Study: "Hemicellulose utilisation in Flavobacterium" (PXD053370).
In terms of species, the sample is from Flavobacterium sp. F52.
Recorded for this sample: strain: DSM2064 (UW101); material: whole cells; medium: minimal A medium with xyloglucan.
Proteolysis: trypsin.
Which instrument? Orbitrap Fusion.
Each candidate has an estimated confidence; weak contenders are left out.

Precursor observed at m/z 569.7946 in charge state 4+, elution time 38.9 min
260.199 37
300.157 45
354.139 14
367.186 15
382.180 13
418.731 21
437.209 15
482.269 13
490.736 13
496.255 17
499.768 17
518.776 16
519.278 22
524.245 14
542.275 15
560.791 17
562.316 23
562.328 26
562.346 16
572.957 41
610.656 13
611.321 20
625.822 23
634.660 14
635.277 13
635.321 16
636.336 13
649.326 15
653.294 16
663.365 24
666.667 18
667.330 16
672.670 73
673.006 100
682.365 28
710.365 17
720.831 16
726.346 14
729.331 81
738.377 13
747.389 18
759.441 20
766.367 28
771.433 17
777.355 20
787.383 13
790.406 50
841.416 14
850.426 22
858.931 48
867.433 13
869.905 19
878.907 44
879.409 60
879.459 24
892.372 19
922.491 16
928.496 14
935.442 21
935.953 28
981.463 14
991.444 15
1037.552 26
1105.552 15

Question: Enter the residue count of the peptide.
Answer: The peptide has 19 residues.

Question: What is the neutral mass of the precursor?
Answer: 2275.149 Da, obtained as 4 × (m/z − 1.00728).

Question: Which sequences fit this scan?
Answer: FIDAIHSELVDNYDRLDLK
Estimated confidence: 99%

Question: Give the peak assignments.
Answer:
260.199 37 y2
300.157 45 int. IDA
354.139 14 int. HSE
367.186 15 unassigned
382.180 13 unassigned
418.731 21 unassigned
437.209 15 unassigned
482.269 13 unassigned
490.736 13 unassigned
496.255 17 unassigned
499.768 17 unassigned
518.776 16 y8^2+
519.278 22 unassigned
524.245 14 unassigned
542.275 15 unassigned
560.791 17 unassigned
562.316 23 unassigned
562.328 26 unassigned
562.346 16 unassigned
572.957 41 y14^3+
610.656 13 y15^3+
611.321 20 unassigned
625.822 23 y10^2+
634.660 14 b16^3+
635.277 13 unassigned
635.321 16 unassigned
636.336 13 unassigned
649.326 15 unassigned
653.294 16 unassigned
663.365 24 unassigned
666.667 18 unassigned
667.330 16 unassigned
672.670 73 y17^3+
673.006 100 b17^3+
682.365 28 y11^2+
710.365 17 y18^3+
720.831 16 unassigned
726.346 14 unassigned
729.331 81 unassigned
738.377 13 y12-17^2+
747.389 18 unassigned
759.441 20 y6
766.367 28 unassigned
771.433 17 unassigned
777.355 20 unassigned
787.383 13 unassigned
790.406 50 y13^2+
841.416 14 unassigned
850.426 22 y14-17^2+
858.931 48 y14^2+
867.433 13 unassigned
869.905 19 unassigned
878.907 44 unassigned
879.409 60 unassigned
879.459 24 unassigned
892.372 19 unassigned
922.491 16 y7
928.496 14 unassigned
935.442 21 unassigned
935.953 28 unassigned
981.463 14 unassigned
991.444 15 unassigned
1037.552 26 unassigned
1105.552 15 unassigned

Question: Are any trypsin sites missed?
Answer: 1 found, after R15.

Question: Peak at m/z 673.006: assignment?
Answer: The peak at m/z 673.006 belongs to b17^3+, i.e. the first 17 residues (FIDAIHSELVDNYDRLD), charge 3+.

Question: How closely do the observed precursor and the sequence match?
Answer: m/z calculated: 569.7944. Resulting error: +0.4 ppm.

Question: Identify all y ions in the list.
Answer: y2, y6, y7, y8, y10, y11, y13, y14, y15, y17 and y18.